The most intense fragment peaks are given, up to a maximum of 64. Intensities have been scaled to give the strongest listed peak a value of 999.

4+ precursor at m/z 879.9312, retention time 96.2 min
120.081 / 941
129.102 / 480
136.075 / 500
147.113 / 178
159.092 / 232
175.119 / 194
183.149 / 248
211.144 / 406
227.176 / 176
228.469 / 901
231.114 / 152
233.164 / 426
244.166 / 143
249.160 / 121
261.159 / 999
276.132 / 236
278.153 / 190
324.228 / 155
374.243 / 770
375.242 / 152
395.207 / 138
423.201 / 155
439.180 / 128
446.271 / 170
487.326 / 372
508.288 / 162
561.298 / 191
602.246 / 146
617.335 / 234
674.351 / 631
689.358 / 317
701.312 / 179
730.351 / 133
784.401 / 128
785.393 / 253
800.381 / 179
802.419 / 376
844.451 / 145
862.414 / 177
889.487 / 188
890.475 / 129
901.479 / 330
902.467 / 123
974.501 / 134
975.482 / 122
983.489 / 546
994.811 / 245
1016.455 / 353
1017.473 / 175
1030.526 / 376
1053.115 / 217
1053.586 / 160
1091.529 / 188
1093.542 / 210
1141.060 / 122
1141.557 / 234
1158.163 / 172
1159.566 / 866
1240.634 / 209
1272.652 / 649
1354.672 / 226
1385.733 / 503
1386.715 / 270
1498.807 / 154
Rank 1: AGFFLPPDEYVVTDPEQEKNFGFSLQDALSR - fairly high
PTMs: none
Calculated mass: 3515.6885 Da
Matched intensity: 28%
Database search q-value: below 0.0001
Species: Homo sapiens
Residues the ladder does not order: A1-F3, L5-V11, T13-D14, P15-K19, F21-F23, S24-L25, L29-S30
Explained peaks: 120.081 [immonium F]; 136.075 [immonium Y]; 175.119 [y1]; 276.132 [b3]; 375.242 [y3]; 395.207 [a4]; 423.201 [b4]; 439.180 [PPDE internal]; 446.271 [y4]; 561.298 [y5]; 602.246 [PPDEY internal]; 689.358 [y6]; 701.312 [PPDEYV internal]; 889.487 [y8]; 974.501 [y17-H2O²⁺]; 983.489 [y17²⁺]; 1091.529 [y19²⁺]; 1141.060 [y20²⁺]; 1141.557 [y20²⁺ isotope]; 1240.634 [y11]; 1354.672 [y12]
Looks chimeric with: IFILLEEVQGPLEMK (2+, m/z 879.99): 147.113 [y1]; 261.159 [b2]; 278.153 [y2]; 374.243 [b3]; 487.326 [b4]; 617.335 [y5]; 674.351 [y6]; 802.419 [y7]; 901.479 [y8]; 1030.526 [y9]; 1159.566 [y10]; 1272.652 [y11]; 1385.733 [y12]

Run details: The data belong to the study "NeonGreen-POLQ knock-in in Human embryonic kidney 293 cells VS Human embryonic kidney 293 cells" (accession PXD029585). Organism of origin: Homo sapiens. Proteins were digested with trypsin. Acquisition: HCD on Orbitrap Exploris 480.